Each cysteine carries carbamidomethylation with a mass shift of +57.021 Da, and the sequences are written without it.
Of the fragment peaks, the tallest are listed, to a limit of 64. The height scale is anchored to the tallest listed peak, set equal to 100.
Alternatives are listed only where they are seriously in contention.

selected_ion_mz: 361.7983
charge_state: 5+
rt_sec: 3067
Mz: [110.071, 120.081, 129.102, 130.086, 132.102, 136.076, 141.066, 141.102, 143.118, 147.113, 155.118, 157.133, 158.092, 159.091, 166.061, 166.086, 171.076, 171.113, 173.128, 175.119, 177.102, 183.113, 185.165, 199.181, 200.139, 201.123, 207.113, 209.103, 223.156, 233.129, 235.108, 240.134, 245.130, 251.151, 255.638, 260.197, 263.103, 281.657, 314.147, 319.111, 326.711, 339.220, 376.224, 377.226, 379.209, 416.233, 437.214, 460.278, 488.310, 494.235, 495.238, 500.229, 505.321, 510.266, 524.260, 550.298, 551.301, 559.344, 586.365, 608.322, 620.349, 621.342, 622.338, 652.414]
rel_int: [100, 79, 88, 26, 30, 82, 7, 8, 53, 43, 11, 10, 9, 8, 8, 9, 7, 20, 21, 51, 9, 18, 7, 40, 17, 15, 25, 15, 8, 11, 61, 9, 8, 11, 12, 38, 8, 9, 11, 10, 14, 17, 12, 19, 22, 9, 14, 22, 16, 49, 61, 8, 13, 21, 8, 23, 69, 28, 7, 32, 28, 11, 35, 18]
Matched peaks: y3 (314.147), y4++ (207.113), y5 (510.266), y5++ (255.638), y11+++ (416.233), y2-H2O (209.103), a2 (158.092), H immonium (110.071), Y immonium (136.076)
Matches:
1) ANLPYHVIHIHPVSHA 30%
2) something unlisted 70%

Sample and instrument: The digestion used trypsin. Acquired on Orbitrap Exploris 480 with HCD.